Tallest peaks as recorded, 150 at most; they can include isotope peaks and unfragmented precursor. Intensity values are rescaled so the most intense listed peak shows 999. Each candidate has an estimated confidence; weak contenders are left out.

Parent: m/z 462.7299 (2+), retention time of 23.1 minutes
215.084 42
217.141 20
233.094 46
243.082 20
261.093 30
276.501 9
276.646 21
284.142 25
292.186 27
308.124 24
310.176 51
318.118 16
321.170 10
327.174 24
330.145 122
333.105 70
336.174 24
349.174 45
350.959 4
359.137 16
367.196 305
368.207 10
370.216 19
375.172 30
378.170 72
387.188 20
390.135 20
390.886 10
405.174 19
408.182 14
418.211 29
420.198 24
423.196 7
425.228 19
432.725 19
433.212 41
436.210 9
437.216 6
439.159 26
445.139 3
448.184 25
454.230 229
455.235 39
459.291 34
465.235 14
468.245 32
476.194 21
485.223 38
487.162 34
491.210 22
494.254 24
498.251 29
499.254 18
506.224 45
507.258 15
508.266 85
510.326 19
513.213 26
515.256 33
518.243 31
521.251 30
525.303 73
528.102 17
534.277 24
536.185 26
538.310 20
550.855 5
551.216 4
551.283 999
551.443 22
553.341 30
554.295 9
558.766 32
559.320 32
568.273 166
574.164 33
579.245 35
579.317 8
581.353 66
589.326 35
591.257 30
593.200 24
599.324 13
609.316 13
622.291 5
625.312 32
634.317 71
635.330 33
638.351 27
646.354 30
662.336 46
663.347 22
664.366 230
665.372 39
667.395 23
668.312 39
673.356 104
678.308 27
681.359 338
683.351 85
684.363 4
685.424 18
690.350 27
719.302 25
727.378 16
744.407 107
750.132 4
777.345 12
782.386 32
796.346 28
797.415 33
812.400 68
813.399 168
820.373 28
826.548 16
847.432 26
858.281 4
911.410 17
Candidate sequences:
- EMIPSYGK 0.95
Calculated monoisotopic mass: 923.4423 Da
Precursor error: +3.2 ppm
Intensity explained: 35%
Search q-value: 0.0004
Protein match: Probable malate:quinone oxidoreductase (mqo, A5FGX2)
Location: 467-474
Residues whose order the peaks leave open: E1-M2, Y6-K8
What each peak is:
a(2)+	233.094
b(2)-H2O+	243.082
b(2)+	261.093
int. SYG	308.124
y(3)+	367.196
int. PSYG	405.174
y(4)+	454.230
y(4)+ 13C	455.235
y(5)+	551.283
y(6)-H2O+	646.354
y(6)+	664.366
y(6)+ 13C	665.372

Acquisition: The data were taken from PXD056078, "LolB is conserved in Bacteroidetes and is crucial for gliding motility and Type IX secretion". Organism(s): Flavobacterium johnsoniae. Proteolysis: trypsin. The mass spectrometer was timsTOF Pro.